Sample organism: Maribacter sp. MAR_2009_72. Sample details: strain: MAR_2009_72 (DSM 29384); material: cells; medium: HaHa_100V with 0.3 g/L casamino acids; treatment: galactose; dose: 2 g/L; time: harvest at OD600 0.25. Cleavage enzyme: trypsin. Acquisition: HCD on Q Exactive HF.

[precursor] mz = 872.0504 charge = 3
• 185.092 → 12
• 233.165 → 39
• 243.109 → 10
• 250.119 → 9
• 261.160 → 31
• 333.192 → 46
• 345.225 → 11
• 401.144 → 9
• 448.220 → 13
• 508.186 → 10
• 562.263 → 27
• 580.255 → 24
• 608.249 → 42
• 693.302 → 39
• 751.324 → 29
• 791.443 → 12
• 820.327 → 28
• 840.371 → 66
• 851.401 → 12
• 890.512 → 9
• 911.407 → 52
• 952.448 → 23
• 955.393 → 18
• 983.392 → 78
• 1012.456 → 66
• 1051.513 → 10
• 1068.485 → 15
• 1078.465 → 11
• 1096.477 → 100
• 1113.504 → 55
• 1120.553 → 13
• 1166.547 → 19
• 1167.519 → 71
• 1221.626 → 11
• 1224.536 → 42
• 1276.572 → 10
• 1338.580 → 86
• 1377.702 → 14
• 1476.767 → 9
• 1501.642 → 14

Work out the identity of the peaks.
333.192 -> y2+ +WK | 448.220 -> y3+ +D | 562.263 -> y4+ +N | 693.302 -> y5+ +M | 840.371 -> y6+ +F | 911.407 -> y7+ +A | 1012.456 -> y8+ +T | 1113.504 -> y9+ +T | 1276.572 -> y10+ +Y | 608.249 -> b5+ | 820.327 -> b7+ +PD | 983.392 -> b8+ +Y | 1096.477 -> b9+ +L | 1167.519 -> b10+ +A | 1224.536 -> b11+ +G | 1338.580 -> b12+ +N | 1501.642 -> b13+ +Y | 751.324 -> b13++ | 1078.465 -> b9-H2O+ | 580.255 -> a5+ | 955.393 -> a8+ | 1068.485 -> a9+ | 243.109 -> internal-AGN | 508.186 -> internal-FMND

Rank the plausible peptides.
(-17.03)-QLMDHPDYLAGNYTTAFMNDWK
Match probability: 0.99

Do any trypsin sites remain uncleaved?
There are none.

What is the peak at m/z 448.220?
m/z: 448.220 | Ion: y3+ | Description: the last 3 residues (DWK), charge 1+